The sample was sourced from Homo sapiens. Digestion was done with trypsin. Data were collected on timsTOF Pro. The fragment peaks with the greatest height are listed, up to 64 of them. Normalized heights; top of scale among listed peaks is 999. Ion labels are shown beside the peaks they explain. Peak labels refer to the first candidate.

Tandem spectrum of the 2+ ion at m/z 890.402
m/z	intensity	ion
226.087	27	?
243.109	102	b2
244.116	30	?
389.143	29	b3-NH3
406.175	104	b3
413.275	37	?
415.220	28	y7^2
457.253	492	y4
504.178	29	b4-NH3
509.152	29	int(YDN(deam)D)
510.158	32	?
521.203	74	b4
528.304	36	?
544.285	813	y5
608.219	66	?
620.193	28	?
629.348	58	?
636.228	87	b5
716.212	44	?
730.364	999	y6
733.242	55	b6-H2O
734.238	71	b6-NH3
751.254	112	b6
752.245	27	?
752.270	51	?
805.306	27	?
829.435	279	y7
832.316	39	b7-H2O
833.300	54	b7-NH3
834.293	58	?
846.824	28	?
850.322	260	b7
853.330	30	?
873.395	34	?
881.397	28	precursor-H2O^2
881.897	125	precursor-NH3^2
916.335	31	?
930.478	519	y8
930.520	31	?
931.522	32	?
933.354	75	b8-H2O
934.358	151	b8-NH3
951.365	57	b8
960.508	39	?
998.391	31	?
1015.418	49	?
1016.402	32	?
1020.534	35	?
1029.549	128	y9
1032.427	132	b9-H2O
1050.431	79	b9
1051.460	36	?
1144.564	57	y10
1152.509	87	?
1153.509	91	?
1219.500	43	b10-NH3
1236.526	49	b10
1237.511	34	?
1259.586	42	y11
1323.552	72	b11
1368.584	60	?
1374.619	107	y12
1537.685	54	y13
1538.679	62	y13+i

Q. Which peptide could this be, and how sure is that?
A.
#1 NQYDN(deam)DVTVWSPQGR (98%)

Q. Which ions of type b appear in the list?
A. b2, b3, b4, b5, b6, b7, b8, b9, b10 and b11.

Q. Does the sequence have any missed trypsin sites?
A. No missed cleavages.

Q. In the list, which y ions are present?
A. y4, y5, y6, y7, y8, y9, y10, y11, y12 and y13.

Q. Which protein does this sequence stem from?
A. Proteasome subunit alpha type-1 (PSMA1, P25786), residues 4 to 18.